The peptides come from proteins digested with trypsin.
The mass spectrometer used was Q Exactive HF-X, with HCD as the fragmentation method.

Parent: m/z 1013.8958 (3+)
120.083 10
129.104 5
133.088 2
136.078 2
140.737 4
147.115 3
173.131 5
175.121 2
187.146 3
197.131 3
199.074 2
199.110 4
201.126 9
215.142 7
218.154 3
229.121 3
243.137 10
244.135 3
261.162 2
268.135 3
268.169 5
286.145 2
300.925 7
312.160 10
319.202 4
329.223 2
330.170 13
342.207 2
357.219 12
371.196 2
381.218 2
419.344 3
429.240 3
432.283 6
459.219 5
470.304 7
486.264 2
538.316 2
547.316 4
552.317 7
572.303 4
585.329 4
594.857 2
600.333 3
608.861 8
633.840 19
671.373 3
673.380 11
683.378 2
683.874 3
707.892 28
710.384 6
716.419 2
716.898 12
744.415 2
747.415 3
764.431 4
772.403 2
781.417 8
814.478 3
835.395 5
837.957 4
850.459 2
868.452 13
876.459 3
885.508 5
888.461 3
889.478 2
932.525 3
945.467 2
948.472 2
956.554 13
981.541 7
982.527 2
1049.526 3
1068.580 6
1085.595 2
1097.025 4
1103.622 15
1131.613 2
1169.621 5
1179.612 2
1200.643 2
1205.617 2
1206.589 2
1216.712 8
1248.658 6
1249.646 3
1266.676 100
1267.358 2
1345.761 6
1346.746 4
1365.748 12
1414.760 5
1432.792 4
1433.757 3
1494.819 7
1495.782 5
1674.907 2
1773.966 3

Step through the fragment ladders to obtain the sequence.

Precursor record: m/z 1013.8958 | charge 3+ | neutral mass 3038.666 Da.

We read the y series from the C-terminus, starting from water plus a proton (19.018):
y1 147.115: +128.097 = K
y2 218.154: +71.039 = A
y3 319.202: +101.048 = T
y4 432.283: +113.081 = L/I
y5 547.316: +115.033 = D
y6 710.384: +163.068 = Y
y7 781.417: +71.033 = A
y8 868.452: +87.035 = S
y9 981.541: +113.089 = L/I
y10 1068.580: +87.039 = S
y11 1169.621: +101.041 = T
y12 1266.676: +97.055 = P
y13 1365.748: +99.072 = V
What is left from the last y ion to MH+: 1673.92 = an unassigned stretch

b series, read from the N-terminus, starting from a proton (1.007):
b2 215.142: +214.135 = a mass that would fit L/I + T
b4 357.219: +142.077 = possibly A + A
b5 470.304: +113.085 = L/I
b6 585.329: +115.025 = D
b8 814.478: +229.149 = a mass that would fit K + T
b9 885.508: +71.030 = A
b10 956.554: +71.046 = A
b11 1103.622: +147.068 = F
b12 1216.712: +113.090 = L/I
b13 1345.761: +129.049 = E
b14 1432.792: +87.031 = S
b16 1674.907: +242.115 = a mass that would fit E + L/I, or N + Q
b17 1773.966: +99.059 = V

Sequence with mass gaps: <214.135><142.077>LD<229.149>AAFLES<242.115>VPTSLSAYDLTAK. Leu and Ile weigh the same, so both are written L.

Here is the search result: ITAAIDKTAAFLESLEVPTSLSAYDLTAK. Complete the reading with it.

214.135 = IT (calculated 214.132)
142.077 = AA (calculated 142.074)
229.149 = KT (calculated 229.143)
242.115 = LE (calculated 242.127)
Its calculated mass is 3038.606 Da, and the precursor gives 3038.666.

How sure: firm, 99%
Peak identities: 1266.676 is y12 | 707.892 is b14-H2O^2+ | 633.840 is y12^2+ | 1103.622 is b11 | 330.170 is int. LES | 868.452 is y8 | 956.554 is b10 | 1365.748 is y13 | 716.898 is b14^2+ | 357.219 is b4 | 673.380 is b13^2+ | 120.083 is F immonium | 312.160 is int. LES-H2O | 243.137 is int. LE | 201.126 is y2-NH3 | 781.417 is y7 | 1216.712 is b12 | 608.861 is b12^2+ | 981.541 is y9 | 215.142 is b2 | 470.304 is b5 | 552.317 is b11^2+ | 1068.580 is y10 | 710.384 is y6 | 432.283 is y4 | 1248.658 is y12-H2O | 1345.761 is b13 | 268.169 is b3-H2O | 885.508 is b9 | 1169.621 is y11 | 1414.760 is b14-H2O | 129.104 is y1-H2O | 837.957 is b16^2+ | 585.329 is b6 | 764.431 is b15-H2O^2+ | 199.110 is int. PT | 547.316 is y5 | 319.202 is y3 | 1432.792 is b14 | 187.146 is a2 | 229.121 is int. ID | 197.131 is b2-H2O | 1249.646 is y12-NH3 | 268.135 is int. PTS-H2O | 218.154 is y2 | 1773.966 is b17 | 147.115 is y1 | 429.240 is int. SLEV | 683.874 is y13^2+ M+1 | 244.135 is int. DK | 814.478 is b8 | 1674.907 is b16 | 371.196 is int. AAID | 486.264 is int. PTSLS | 261.162 is int. FL | 329.223 is a4 | 683.378 is y13^2+ | 342.207 is int. LEV | 286.145 is int. PTS | 136.078 is Y immonium